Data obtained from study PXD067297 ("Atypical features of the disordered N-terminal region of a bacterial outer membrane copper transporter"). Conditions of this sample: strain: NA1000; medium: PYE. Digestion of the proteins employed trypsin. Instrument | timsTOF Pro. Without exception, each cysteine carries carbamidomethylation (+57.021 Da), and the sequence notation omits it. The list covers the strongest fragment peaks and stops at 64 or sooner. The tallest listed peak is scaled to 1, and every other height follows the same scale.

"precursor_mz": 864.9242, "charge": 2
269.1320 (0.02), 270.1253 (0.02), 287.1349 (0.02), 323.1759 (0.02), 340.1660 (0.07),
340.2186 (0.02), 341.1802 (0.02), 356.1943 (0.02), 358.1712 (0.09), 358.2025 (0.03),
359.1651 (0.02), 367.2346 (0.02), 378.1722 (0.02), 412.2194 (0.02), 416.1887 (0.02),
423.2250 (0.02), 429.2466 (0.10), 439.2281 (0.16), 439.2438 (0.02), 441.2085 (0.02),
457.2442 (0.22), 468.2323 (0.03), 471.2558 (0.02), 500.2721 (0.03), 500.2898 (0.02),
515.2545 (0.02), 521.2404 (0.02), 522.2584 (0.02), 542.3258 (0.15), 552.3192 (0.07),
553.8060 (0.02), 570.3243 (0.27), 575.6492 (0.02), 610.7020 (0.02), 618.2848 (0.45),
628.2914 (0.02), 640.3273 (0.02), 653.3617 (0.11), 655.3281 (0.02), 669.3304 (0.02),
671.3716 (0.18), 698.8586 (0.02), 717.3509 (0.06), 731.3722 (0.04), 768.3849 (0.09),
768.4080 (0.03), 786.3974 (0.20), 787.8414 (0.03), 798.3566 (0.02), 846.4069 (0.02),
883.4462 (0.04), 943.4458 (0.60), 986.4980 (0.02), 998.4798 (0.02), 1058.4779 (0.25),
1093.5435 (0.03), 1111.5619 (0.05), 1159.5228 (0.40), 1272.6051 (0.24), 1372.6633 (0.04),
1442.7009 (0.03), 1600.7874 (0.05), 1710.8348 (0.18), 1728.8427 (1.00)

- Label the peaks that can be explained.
  618.2848  y6
731.3722  y7 +L
943.4458  y9 +PD
1058.4779  y10 +D
1159.5228  y11 +T
1272.6051  y12 +L
1442.7009  y14 +AV
1600.7874  y16 +GT
287.1349  b4
358.1712  b5 +A
457.2442  b6 +V
570.3243  b7 +L
671.3716  b8 +T
786.3974  b9 +D
883.4462  b10 +P
998.4798  b11 +D
1111.5619  b12 +L
359.1651  y3-H2O
416.1887  y4-H2O
628.2914  y12-NH3++
340.1660  b5-H2O
439.2281  b6-H2O
552.3192  b7-H2O
653.3617  b8-H2O
768.3849  b9-H2O
1093.5435  b12-H2O
429.2466  a6
542.3258  a7
1728.8427  prec
423.2250  internal PDLP

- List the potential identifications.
  AGGTAVLTDPDLPSGSDR (0.99)

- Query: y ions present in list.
  y6, y7, y9, y10, y11, y12, y14 and y16.

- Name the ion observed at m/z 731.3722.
  At m/z 731.3722: y7, corresponding to the last 7 residues (LPSGSDR), charge 1+.

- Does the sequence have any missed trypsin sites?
  Count: 0.